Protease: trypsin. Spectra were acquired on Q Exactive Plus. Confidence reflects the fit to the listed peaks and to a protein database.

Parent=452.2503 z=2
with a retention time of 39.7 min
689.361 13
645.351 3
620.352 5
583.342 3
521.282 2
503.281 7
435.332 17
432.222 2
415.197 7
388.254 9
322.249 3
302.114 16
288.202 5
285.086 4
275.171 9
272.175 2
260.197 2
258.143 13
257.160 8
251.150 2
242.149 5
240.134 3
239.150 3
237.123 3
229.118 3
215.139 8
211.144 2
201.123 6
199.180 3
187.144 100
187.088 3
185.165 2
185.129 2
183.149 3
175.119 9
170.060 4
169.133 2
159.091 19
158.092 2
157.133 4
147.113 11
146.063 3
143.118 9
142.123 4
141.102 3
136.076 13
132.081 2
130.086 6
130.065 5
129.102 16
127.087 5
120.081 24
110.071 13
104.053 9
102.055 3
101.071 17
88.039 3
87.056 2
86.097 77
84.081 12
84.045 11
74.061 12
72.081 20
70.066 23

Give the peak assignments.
[(147.11, "y(1) +K"), (275.17, "y(2) +Q"), (388.25, "y(3) +I"), (503.28, "y(4) +D"), (689.36, "y(5) +W"), (215.14, "b(2) +TL"), (129.10, "y(1)-18"), (130.09, "y(1)-17"), (257.16, "y(2)-18"), (258.14, "y(2)-17"), (74.06, "a(1)"), (187.14, "a(2)"), (201.12, "internal-DI-28"), (229.12, "internal-DI"), (242.15, "internal-IQ"), (302.11, "internal-WD"), (415.20, "internal-LWD"), (84.05, "imm. Q-17"), (84.08, "imm. K-17"), (86.10, "imm. L/I"), (88.04, "imm. D"), (101.07, "imm. Q"), (159.09, "imm. W")]

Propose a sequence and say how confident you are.
TLWDIQK
Match probability: 99%

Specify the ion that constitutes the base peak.
m/z 187.144 = a(2); the first 2 residues (TL), charge 1+, minus CO.

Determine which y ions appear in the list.
y1, y2, y3, y4 and y5.

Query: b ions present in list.
b2.